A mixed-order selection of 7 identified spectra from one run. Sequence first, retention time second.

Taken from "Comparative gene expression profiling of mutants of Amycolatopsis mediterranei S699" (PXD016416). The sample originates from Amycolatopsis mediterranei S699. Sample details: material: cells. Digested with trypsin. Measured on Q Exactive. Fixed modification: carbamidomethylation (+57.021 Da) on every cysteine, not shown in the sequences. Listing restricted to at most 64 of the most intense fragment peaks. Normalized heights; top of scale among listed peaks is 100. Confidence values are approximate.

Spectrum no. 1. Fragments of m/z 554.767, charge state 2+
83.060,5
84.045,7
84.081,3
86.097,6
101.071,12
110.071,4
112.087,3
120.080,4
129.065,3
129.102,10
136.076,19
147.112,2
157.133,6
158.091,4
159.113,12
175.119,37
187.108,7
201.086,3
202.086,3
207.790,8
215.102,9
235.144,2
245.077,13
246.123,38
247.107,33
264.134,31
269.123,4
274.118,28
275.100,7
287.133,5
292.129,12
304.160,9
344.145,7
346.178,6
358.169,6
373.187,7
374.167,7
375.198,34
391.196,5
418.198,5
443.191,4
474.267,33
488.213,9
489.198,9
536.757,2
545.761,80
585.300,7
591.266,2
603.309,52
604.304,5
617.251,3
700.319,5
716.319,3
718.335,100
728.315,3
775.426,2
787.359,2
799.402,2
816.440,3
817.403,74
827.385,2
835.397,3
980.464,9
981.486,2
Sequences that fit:
1. QYVDEVAER | 0.99
Matched peaks: y1 at 175.12, y2 at 304.16, y3 at 375.20, y4 at 474.27, y5 at 603.31, y6 at 718.34, y7 at 817.40, y8 at 980.46, b2 at 292.13, b3 at 391.20, y1-NH3 at 158.09, y2-NH3 at 287.13, y3-NH3 at 358.17, y5-H2O at 585.30, y6-H2O at 700.32, b2-H2O at 274.12, b2-NH3 at 275.10, b3-H2O at 373.19, b3-NH3 at 374.17, b4-H2O at 488.21, b4-NH3 at 489.20, b5-H2O at 617.25, b6-H2O at 716.32, b7-H2O at 787.36, a1 at 101.07, a2 at 264.13, parent-H2O^2+ at 545.76, int VD-CO at 187.11, int AE at 201.09, int VD at 215.10, int DE at 245.08, int VDE at 344.15, imm E-H2O at 84.05, imm R-NH3 at 112.09, imm Y at 136.08
RT (min): 29.4

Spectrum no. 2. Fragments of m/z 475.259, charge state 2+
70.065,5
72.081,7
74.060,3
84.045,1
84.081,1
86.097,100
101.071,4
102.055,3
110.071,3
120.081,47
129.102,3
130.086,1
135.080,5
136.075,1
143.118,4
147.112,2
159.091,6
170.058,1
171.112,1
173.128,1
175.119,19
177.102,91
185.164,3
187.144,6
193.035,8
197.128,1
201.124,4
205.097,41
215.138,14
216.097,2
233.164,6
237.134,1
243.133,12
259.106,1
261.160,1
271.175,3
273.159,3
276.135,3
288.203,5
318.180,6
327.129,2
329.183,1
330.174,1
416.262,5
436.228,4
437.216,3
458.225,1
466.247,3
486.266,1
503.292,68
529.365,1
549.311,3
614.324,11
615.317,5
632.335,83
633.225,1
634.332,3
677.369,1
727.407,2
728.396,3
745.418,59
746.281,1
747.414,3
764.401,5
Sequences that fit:
1. GFLESQLR | 0.99
Matched peaks: y1 at 175.12, y2 at 288.20, y3 at 416.26, y4 at 503.29, y5 at 632.34, y6 at 745.42, b2 at 205.10, b3 at 318.18, y2-NH3 at 271.18, y4-NH3 at 486.27, y5-H2O at 614.32, y6-H2O at 727.41, y6-NH3 at 728.40, a2 at 177.10, parent-H2O^2+ at 466.25, int LE-CO at 215.14, int SQ at 216.10, int FL-CO at 233.16, int LE at 243.13, int FL at 261.16, int SQL at 329.18, int LESQ at 458.23, imm E-H2O at 84.05, imm L/I at 86.10, imm Q at 101.07, imm E at 102.06, imm F at 120.08
RT (min): 48.1

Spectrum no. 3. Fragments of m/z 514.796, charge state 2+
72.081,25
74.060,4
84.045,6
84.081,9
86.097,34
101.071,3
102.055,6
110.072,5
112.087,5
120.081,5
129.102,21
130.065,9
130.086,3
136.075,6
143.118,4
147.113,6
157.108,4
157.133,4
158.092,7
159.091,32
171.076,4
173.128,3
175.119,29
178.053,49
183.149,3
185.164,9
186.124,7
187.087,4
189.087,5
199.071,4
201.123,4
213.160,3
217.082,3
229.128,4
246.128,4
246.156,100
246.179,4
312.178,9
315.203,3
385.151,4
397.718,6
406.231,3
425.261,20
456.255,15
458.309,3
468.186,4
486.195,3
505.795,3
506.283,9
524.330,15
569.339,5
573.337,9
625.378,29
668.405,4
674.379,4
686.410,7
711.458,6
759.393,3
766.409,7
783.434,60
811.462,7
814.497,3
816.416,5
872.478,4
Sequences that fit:
1. RIADLVDAR | 0.99
Matched peaks: y1 at 175.12, y2 at 246.16, y5 at 573.34, y7 at 759.39, y8 at 872.48, b4 at 456.26, b5 at 569.34, b6 at 668.41, b7 at 783.43, y1-H2O at 157.11, y1-NH3 at 158.09, y2-NH3 at 229.13, b7-NH3 at 766.41, parent-H2O^2+ at 505.80, parent-NH3^2+ at 506.28, int LV-CO at 185.16, int LV at 213.16, imm V at 72.08, imm L/I at 86.10, imm R-NH3 at 112.09
RT (min): 33.4

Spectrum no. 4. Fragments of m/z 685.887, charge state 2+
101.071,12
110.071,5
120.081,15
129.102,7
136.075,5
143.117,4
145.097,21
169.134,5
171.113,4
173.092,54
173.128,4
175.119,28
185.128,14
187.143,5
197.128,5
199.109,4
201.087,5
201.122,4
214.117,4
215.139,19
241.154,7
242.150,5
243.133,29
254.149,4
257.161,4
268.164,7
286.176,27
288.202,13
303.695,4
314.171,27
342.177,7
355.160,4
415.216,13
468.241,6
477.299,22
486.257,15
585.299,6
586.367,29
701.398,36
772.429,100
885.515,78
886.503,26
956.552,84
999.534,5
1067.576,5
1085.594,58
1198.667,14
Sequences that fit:
1. TALEAIADQAVLR | 0.99
Matched peaks: y1 at 175.12, y2 at 288.20, y5 at 586.37, y6 at 701.40, y7 at 772.43, y8 at 885.52, y9 at 956.55, y10 at 1085.59, y11 at 1198.67, b2 at 173.09, b3 at 286.18, b4 at 415.22, b5 at 486.26, y10-H2O at 1067.58, b3-H2O at 268.16, b5-H2O at 468.24, a2 at 145.10, int AV-CO at 143.12, int AV at 171.11, int AL at 185.13, int EA at 201.09, int LE-CO at 215.14, int LE at 243.13, int ALE at 314.17, imm Q at 101.07
RT (min): 47.1

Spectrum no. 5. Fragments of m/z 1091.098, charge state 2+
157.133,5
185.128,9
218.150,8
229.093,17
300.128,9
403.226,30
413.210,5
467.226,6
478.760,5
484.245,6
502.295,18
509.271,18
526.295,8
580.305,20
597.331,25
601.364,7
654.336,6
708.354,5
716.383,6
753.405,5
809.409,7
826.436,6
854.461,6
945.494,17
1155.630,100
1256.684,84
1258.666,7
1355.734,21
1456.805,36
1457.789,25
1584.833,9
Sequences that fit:
1. ALINNAQTVTPLTQDVVGQAK | 0.99
Matched peaks: y2 at 218.15, y4 at 403.23, y5 at 502.30, y6 at 601.36, y7 at 716.38, y9 at 945.49, y11 at 1155.63, y12 at 1256.68, y13 at 1355.73, y14 at 1456.81, y15 at 1584.83, b2 at 185.13, b5 at 526.30, b6 at 597.33, b8 at 826.44, b5-NH3 at 509.27, b6-NH3 at 580.31, b7-NH3 at 708.35, b8-NH3 at 809.41, a2 at 157.13, int NN at 229.09, int NNA at 300.13, int INNA at 413.21
RT (min): 52.4

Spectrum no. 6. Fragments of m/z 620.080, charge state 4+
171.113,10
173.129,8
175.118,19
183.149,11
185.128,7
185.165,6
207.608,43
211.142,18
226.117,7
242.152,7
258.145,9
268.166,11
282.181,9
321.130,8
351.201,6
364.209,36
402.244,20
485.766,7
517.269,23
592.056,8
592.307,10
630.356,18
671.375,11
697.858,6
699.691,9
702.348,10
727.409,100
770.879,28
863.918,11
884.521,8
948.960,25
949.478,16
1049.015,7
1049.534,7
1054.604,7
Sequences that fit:
1. LPAVSLGLWHNFGDDKPLDVQR | 0.99
Matched peaks: y1 at 175.12, y3 at 402.24, y4 at 517.27, y5 at 630.36, y6 at 727.41, y6^2+ at 364.21, y8^2+ at 485.77, y12^2+ at 702.35, y13^2+ at 770.88, y14^2+ at 863.92, y16^2+ at 948.96, y18^2+ at 1049.02, y18^3+ at 699.69, b2 at 211.14, b3 at 282.18, a2 at 183.15, int AV at 171.11, int AVS at 258.15, int PAV at 268.17
RT (min): 50.7

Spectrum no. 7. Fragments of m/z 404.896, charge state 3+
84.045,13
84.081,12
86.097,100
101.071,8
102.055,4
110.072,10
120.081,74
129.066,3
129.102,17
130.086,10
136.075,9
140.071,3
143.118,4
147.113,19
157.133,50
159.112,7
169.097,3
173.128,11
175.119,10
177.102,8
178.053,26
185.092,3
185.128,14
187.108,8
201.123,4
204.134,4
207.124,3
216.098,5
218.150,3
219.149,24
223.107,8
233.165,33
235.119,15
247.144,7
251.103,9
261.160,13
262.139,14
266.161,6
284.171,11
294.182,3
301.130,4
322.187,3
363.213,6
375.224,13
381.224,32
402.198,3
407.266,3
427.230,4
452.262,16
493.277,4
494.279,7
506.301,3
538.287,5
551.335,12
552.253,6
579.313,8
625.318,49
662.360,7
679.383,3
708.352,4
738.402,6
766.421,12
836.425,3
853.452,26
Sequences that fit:
1. LFVSSQVAPHK | 0.99
Matched peaks: y1 at 147.11, y2 at 284.17, y3 at 381.22, y4 at 452.26, y5 at 551.34, y6 at 679.38, y7 at 766.42, y8 at 853.45, y8^2+ at 427.23, b2 at 261.16, y1-H2O at 129.10, y1-NH3 at 130.09, y2-H2O at 266.16, y3-H2O at 363.21, y8-NH3 at 836.43, a2 at 233.17, int VS-CO at 159.11, int AP at 169.10, int VS at 187.11, int PH-CO at 207.12, int SQ at 216.10, int FV-CO at 219.15, int PH at 235.12, int FV at 247.14, int VSSQ at 402.20, imm Q-NH3 at 84.05, imm K-NH3 at 84.08, imm L/I at 86.10, imm Q at 101.07, imm H at 110.07, imm F at 120.08
RT (min): 31.4